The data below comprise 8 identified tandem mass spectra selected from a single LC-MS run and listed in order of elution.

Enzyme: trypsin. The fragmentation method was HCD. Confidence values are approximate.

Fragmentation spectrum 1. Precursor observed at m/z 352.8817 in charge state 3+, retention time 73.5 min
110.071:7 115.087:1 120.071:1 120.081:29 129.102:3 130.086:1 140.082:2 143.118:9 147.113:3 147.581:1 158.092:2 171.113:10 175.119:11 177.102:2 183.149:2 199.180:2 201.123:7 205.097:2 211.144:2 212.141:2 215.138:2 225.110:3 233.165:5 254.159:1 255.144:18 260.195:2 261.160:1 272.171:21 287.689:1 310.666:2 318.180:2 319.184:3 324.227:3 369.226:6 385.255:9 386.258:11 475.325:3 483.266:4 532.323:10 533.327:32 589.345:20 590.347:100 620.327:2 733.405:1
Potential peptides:
  PLLLHNPPR [confident, 99%]
Modifications: none; Monoisotopic mass: 1055.6240 Da; Mass error: -0.7 ppm; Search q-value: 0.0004
Assignments: 272.17 -> y2, 255.14 -> y2-17, 175.12 -> y1, 110.07 -> Imm-H, 369.23 -> y3, 483.27 -> y4, 324.23 -> b3, 211.14 -> b2, 183.15 -> a2, 310.67 -> y5(2+), 620.33 -> y5, 158.09 -> y1-17, 733.41 -> y6, 254.16 -> y2-18, 287.69 -> b5(2+)

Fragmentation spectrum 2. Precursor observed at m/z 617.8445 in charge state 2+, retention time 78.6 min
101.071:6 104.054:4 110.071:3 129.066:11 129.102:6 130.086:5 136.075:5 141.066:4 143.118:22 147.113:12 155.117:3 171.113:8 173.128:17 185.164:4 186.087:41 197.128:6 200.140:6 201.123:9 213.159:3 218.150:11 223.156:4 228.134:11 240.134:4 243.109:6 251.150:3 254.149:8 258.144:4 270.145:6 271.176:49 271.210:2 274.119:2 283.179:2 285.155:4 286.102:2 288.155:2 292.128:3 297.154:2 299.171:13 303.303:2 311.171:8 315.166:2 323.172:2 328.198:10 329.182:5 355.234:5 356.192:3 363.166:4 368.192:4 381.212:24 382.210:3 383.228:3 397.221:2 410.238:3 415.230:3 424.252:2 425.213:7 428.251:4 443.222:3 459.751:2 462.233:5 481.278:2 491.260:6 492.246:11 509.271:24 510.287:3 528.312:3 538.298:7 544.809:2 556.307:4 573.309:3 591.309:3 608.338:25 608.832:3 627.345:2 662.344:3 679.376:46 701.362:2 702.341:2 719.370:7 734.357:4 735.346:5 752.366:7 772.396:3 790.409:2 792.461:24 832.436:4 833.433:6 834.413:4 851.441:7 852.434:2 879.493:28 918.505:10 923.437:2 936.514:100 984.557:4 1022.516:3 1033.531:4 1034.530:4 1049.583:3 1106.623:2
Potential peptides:
  AGGLGSLAVQYAK [confident, 99%]
Modifications: none; Monoisotopic mass: 1233.6717 Da; Mass error: +2.2 ppm; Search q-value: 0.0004
Assignments: 936.51 -> y9, 271.18 -> a4, 679.38 -> y6, 186.09 -> b3, 879.49 -> y8, 608.34 -> y5, 509.27 -> y4, 792.46 -> y7, 381.21 -> y3, 143.12 -> GL-28 internal, 299.17 -> b4, 147.11 -> y1, 218.15 -> y2, 228.13 -> VQ internal, 492.25 -> y4-17, 129.07 -> b2, 328.20 -> a5, 918.51 -> y9-18, 201.12 -> y2-17, 171.11 -> GL internal, 538.30 -> b7-18, 425.21 -> b6-18, 491.26 -> y4-18, 200.14 -> y2-18, 101.07 -> a2, 129.10 -> y1-18, 329.18 -> GSLA internal, 462.23 -> AVQY internal, 136.08 -> Imm-Y, 130.09 -> y1-17, 285.16 -> GGLG internal, 363.17 -> QYA internal, 258.14 -> LGS internal, 240.13 -> LGS-18 internal, 556.31 -> b7, 415.23 -> a6, 528.31 -> a7, 608.83 -> precursor-18(2+), 292.13 -> QY internal, 591.31 -> y5-17, 443.22 -> b6, 356.19 -> b5, 662.34 -> y6-17, 544.81 -> y11-18(2+), 1106.62 -> y11, 459.75 -> y9-18(2+), 315.17 -> GLGS internal, 627.35 -> b8

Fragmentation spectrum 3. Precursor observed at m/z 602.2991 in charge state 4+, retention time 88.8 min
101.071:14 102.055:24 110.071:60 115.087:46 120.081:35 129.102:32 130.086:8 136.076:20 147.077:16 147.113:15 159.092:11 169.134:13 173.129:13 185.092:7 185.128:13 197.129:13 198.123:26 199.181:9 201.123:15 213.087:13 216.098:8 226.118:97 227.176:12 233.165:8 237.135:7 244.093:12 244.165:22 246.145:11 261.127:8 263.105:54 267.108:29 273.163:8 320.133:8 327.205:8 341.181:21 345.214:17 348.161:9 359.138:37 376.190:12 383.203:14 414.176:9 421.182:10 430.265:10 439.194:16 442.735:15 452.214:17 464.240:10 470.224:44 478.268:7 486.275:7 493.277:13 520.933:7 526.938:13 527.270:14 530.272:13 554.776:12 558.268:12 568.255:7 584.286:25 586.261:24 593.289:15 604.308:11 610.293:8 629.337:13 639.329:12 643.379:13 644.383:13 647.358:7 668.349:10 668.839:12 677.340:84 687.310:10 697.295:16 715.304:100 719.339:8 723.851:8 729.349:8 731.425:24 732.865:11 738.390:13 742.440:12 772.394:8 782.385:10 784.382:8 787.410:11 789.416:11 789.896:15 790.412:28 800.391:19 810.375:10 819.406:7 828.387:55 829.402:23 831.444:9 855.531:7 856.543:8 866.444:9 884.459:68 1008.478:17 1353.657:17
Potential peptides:
  HEATFELPQPDKEPGTVFHVQ [confident, 99%]
Modifications: none; Monoisotopic mass: 2405.1652 Da; Mass error: +0.9 ppm; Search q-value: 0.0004
Assignments: 715.30 -> b6, 677.34 -> y12(2+), 884.46 -> y8, 110.07 -> Imm-H, 828.39 -> b7, 470.22 -> PDKE internal, 120.08 -> Imm-F, 267.11 -> b2, 102.06 -> Imm-E, 586.26 -> b5, 341.18 -> PDK internal, 800.39 -> a7, 1353.66 -> y12, 147.08 -> y1, 439.19 -> b4, 697.30 -> b6-18, 789.90 -> y14(2+), 593.29 -> b16(3+), 442.74 -> y8(2+), 527.27 -> y14(3+) 13C, 383.20 -> y3, 101.07 -> Imm-Q, 526.94 -> y14(3+), 530.27 -> y4, 629.34 -> y5, 668.84 -> y12-17(2+), 558.27 -> a5, 246.15 -> y2, 732.87 -> y13-17(2+), 787.41 -> y7, 810.38 -> b14(2+), 668.35 -> y12-18(2+), 687.31 -> a6, 421.18 -> b4-18, 866.44 -> y8-18, 320.13 -> b3-18, 568.26 -> b5-18

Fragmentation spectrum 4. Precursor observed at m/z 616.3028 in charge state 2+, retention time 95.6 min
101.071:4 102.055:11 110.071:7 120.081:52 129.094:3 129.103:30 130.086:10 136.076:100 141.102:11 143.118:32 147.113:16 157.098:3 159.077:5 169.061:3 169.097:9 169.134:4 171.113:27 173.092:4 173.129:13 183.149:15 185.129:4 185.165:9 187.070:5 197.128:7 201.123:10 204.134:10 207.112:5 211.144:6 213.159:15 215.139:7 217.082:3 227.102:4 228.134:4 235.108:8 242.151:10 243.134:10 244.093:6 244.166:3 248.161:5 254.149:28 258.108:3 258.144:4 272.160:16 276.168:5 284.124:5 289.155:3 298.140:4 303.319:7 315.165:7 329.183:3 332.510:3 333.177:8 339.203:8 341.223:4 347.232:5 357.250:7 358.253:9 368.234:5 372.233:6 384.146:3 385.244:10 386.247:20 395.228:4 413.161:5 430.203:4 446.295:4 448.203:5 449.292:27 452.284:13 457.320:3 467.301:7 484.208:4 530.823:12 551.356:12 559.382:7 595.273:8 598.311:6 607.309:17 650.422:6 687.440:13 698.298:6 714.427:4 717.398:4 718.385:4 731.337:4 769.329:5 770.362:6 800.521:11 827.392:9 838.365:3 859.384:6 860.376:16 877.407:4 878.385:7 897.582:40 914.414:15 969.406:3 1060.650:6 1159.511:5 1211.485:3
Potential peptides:
  GLFSGYPDTFK [fairly confident, 95%]
Modifications: none; Monoisotopic mass: 1230.5921 Da; Mass error: -0.8 ppm; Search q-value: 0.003
Assignments: 136.08 -> Imm-Y, 120.08 -> Imm-F, 143.12 -> a2, 129.10 -> y1-18, 171.11 -> b2, 607.31 -> y5, 147.11 -> y1, 914.41 -> y8, 130.09 -> y1-17, 827.39 -> y7, 770.36 -> y6, 276.17 -> y2-18, 395.23 -> y3

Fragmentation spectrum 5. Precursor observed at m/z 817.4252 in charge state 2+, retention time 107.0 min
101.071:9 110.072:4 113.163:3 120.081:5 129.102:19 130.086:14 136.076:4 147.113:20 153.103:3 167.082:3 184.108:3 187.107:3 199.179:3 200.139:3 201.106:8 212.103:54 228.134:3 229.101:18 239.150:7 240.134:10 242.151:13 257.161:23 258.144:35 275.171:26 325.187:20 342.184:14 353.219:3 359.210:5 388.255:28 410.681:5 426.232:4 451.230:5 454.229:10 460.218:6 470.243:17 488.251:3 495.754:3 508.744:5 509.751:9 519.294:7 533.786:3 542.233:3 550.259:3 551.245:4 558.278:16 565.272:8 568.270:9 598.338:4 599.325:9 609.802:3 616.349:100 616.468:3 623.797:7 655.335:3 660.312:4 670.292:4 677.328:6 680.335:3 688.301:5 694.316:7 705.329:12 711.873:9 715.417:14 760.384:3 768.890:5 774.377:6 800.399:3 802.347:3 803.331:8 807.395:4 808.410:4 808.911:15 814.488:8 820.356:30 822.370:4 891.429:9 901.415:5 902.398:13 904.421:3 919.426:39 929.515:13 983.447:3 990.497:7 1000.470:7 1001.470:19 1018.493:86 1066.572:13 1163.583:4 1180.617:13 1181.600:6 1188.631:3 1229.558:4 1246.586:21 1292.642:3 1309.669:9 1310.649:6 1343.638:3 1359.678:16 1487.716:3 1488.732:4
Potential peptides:
  PNIENHDVVPMLQK [confident, 99%]
Modifications: none; Monoisotopic mass: 1632.8294 Da; Mass error: +4.0 ppm; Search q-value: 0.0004
Assignments: 616.35 -> y5, 1018.49 -> b9, 212.10 -> b2, 919.43 -> b8, 258.14 -> y2-17, 820.36 -> b7, 388.26 -> y3, 275.17 -> y2, 257.16 -> y2-18, 1246.59 -> b11, 147.11 -> y1, 325.19 -> b3, 129.10 -> y1-18, 1001.47 -> b9-17, 229.10 -> PM internal, 470.24 -> PMLQ internal, 1359.68 -> b12, 558.28 -> b10(2+), 808.91 -> precursor-17(2+), 342.18 -> PML internal, 130.09 -> y1-17, 715.42 -> y6, 242.15 -> LQ internal, 929.52 -> y8, 1066.57 -> y9, 902.40 -> b8-17, 1180.62 -> y10, 705.33 -> b6, 454.23 -> b4, 509.75 -> b9(2+), 599.33 -> y5-17, 568.27 -> b5, 1309.67 -> y11, 101.07 -> Imm-Q, 711.87 -> y12(2+), 891.43 -> a8, 814.49 -> y7, 803.33 -> b7-17, 201.11 -> PM-28 internal, 623.80 -> b11(2+), 519.29 -> y4, 990.50 -> a9, 460.22 -> b8(2+), 410.68 -> b7(2+), 688.30 -> b6-17, 768.89 -> y13(2+), 451.23 -> HDVV internal, 901.42 -> b8-18, 110.07 -> Imm-H, 808.41 -> precursor-18(2+), 1488.73 -> b13 13C, 1229.56 -> b11-17, 551.25 -> b5-17, 1163.58 -> y10-17, 426.23 -> a4, 655.34 -> y11(2+), 228.13 -> NI internal, 680.34 -> b12(2+), 1292.64 -> y11-17, 760.38 -> y13-17(2+), 1487.72 -> b13, 184.11 -> a2, 802.35 -> b7-18, 533.79 -> y9(2+), 550.26 -> b5-18, 200.14 -> NI-28 internal

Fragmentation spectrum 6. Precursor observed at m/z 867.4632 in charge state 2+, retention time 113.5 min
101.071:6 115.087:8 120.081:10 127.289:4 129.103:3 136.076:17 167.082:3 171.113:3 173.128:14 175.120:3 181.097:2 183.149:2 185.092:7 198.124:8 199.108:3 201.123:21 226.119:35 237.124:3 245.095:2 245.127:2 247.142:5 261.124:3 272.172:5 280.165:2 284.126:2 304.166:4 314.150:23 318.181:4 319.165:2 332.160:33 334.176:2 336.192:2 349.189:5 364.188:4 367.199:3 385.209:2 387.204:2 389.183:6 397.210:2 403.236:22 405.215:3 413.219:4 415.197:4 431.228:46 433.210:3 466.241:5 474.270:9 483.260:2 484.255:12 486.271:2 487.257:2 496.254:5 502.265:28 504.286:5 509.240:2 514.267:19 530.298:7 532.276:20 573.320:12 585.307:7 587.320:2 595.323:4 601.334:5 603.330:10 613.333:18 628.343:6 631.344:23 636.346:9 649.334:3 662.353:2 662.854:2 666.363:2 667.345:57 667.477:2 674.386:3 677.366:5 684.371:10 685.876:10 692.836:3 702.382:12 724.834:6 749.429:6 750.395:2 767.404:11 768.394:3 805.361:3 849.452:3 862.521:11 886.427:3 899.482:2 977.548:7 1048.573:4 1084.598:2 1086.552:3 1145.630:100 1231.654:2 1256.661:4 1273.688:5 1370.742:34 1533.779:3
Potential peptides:
  TVYPQPADLLGIYQR [confident, 99%]
Modifications: none; Monoisotopic mass: 1732.9148 Da; Mass error: -1.7 ppm; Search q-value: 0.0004
Assignments: 1145.63 -> y10, 1370.74 -> y12, 201.12 -> b2, 136.08 -> Imm-Y, 173.13 -> a2, 573.32 -> y10(2+), 767.40 -> y13(2+), 862.52 -> y7, 685.88 -> y12(2+), 636.35 -> y5, 977.55 -> y8, 749.43 -> y6, 101.07 -> Imm-Q, 628.34 -> y11-18(2+), 389.18 -> YPQ internal, 677.37 -> y12-17(2+), 466.24 -> y3, 1273.69 -> y11, 1048.57 -> y9, 1256.66 -> y11-17, 364.19 -> b3, 405.22 -> IYQ internal, 175.12 -> y1, 334.18 -> GIY internal, 397.21 -> PADL internal, 284.13 -> PAD internal, 336.19 -> a3

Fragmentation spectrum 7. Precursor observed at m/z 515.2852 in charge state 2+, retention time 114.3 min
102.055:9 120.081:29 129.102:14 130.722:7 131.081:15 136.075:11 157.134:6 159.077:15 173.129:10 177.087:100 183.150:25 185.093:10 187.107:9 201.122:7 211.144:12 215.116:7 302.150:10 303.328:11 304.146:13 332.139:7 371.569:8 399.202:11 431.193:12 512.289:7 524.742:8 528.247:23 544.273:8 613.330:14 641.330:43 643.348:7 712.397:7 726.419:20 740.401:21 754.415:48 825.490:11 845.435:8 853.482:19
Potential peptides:
  LPPGFEIVSA [confident, 99%]
Modifications: none; Monoisotopic mass: 1028.5542 Da; Mass error: +1.6 ppm; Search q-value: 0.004
Assignments: 177.09 -> y2, 754.42 -> b7, 641.33 -> b6, 120.08 -> Imm-F, 183.15 -> a2, 528.25 -> PPGFE internal, 726.42 -> a7, 853.48 -> b8, 159.08 -> y2-18, 613.33 -> a6, 211.14 -> b2, 431.19 -> PGFE internal, 399.20 -> PPGF internal, 825.49 -> a8, 302.15 -> PGF internal, 102.06 -> Imm-E, 187.11 -> VS internal, 544.27 -> PGFEI internal, 512.29 -> b5, 643.35 -> PGFEIV internal

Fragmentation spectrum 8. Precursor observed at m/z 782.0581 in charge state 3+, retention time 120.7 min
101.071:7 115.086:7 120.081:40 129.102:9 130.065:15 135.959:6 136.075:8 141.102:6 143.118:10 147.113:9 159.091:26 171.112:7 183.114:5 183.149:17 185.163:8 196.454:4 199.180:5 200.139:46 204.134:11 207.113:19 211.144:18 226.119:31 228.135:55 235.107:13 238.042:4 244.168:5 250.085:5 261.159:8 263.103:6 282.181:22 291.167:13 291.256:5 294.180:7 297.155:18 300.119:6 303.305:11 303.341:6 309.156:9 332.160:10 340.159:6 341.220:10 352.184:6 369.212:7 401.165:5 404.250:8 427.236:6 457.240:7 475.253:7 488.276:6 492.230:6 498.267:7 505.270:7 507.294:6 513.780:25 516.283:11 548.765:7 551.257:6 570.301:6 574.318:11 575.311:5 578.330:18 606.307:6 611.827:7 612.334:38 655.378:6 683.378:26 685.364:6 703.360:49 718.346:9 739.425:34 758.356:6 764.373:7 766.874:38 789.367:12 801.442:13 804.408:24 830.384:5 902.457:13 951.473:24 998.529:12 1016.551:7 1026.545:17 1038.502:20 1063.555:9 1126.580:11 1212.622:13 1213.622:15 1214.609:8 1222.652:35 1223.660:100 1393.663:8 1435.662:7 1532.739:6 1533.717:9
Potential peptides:
  SFPIAPQAPPNWSFTPSDISGK [confident, 99%]
Modifications: none; Monoisotopic mass: 2343.1535 Da; Mass error: -0.5 ppm; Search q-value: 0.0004
Assignments: 703.36 -> y7, 120.08 -> Imm-F, 766.87 -> y14(2+), 159.09 -> Imm-W, 804.41 -> y8, 951.47 -> y9, 282.18 -> PIA internal, 1038.50 -> y10, 207.11 -> a2, 578.33 -> PIAPQA internal, 297.16 -> APQ internal, 291.17 -> y3, 235.11 -> b2, 516.28 -> b5, 204.13 -> y2, 332.16 -> b3, 129.10 -> y1-18, 147.11 -> y1, 309.16 -> PPN internal, 718.35 -> y13(2+), 404.25 -> y4, 101.07 -> Imm-Q, 1435.66 -> y13, 498.27 -> b5-18, 352.18 -> y7(2+), 427.24 -> b4-18, 507.29 -> PIAPQ internal, 1532.74 -> y14, 758.36 -> y14-17(2+), 300.12 -> PSD internal, 606.31 -> y6, 401.17 -> TPSD internal